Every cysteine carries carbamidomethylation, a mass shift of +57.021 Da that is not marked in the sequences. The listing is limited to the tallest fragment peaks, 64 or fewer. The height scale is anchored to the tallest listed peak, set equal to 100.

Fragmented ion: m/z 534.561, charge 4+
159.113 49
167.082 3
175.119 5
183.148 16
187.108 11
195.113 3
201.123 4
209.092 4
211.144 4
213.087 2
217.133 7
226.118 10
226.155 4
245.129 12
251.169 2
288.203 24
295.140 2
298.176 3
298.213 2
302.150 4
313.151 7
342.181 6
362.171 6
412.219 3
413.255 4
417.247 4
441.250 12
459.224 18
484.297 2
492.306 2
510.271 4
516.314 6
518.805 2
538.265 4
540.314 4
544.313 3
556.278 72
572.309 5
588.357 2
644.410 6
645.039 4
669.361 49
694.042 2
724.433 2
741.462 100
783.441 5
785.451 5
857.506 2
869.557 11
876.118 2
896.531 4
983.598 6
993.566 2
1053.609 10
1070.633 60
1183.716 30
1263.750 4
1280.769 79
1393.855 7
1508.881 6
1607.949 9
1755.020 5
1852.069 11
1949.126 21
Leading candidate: SVPPFVDLPISNKPKVEIR
Posterior probability: 0.99
Modified residues: none; Elemental formula: C99H163N25O27; Calculated mass: 2134.2150 Da; Intensity explained: 90%; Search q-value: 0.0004; Organism: Caenorhabditis elegans; Neutral mass: 2134.215 Da; Cleavage: one end was not made by the enzyme; Order not fixed by the main ion series: S1-V2
Labelled peaks: {"159.113": "a2", "175.119": "y1", "183.148": "LP-CO internal", "187.108": "b2", "195.113": "PP internal", "201.123": "IS internal", "211.144": "LP internal", "217.133": "PF-CO internal", "226.155": "KP internal", "245.129": "PF internal", "288.203": "y2", "298.176": "PIS internal", "342.181": "PPF internal", "362.171": "FVD internal", "412.219": "PISN internal", "417.247": "y3", "441.250": "VPPF internal", "459.224": "PFVD internal", "492.306": "y8^2", "510.271": "b5-H2O", "516.314": "y4", "540.314": "PISNK internal", "556.278": "PPFVD internal", "572.309": "PFVDL internal", "644.410": "y5", "669.361": "PPFVDL internal", "724.433": "y6-NH3", "741.462": "y6", "869.557": "y7", "983.598": "y8", "1053.609": "y9-NH3", "1070.633": "y9", "1183.716": "y10", "1263.750": "y11-NH3", "1280.769": "y11", "1393.855": "y12", "1508.881": "y13", "1607.949": "y14", "1755.020": "y15", "1852.069": "y16", "1949.126": "y17"}

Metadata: Source species: Caenorhabditis elegans. Cleavage enzyme: chymotrypsin.